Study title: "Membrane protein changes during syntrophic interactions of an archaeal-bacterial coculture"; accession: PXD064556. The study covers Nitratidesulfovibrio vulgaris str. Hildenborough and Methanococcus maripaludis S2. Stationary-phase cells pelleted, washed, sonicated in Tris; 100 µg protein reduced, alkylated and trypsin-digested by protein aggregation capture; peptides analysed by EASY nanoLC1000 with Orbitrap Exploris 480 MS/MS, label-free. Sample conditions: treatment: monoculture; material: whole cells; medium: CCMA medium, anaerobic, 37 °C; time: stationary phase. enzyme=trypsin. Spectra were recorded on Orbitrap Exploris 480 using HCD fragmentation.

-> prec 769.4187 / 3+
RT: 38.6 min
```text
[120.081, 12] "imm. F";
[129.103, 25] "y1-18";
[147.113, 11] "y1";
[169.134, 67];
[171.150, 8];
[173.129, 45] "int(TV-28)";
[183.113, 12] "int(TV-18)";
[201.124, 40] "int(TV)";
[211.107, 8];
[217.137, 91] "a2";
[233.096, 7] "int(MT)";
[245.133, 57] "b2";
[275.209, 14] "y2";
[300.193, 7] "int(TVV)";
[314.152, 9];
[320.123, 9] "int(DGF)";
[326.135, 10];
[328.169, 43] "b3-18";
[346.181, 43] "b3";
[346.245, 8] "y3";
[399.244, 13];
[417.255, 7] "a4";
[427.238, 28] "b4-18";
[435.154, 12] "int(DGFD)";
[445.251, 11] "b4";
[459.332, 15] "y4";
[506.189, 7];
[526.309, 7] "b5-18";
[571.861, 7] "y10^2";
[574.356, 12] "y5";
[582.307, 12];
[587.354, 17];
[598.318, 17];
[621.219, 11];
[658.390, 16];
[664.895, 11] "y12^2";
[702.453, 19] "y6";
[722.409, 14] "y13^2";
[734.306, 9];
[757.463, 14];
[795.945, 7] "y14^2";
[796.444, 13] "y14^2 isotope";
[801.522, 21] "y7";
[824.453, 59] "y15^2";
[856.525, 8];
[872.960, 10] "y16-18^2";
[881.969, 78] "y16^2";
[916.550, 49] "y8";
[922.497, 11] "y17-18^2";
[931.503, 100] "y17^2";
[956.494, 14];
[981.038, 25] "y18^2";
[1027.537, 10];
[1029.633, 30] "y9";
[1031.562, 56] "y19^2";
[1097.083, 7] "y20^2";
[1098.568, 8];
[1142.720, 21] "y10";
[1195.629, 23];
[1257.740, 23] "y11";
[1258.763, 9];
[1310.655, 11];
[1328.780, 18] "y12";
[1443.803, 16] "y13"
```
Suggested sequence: LMTVVDGFDADLIDVKDLAKK
Match confidence: 0.99
Theoretical neutral mass: 2305.2239 Da
Error: +4.5 ppm
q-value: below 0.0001
From protein: Protein translation factor SUI1 homolog (MMP1406, Q6LXE5)
Organism: Methanococcus maripaludis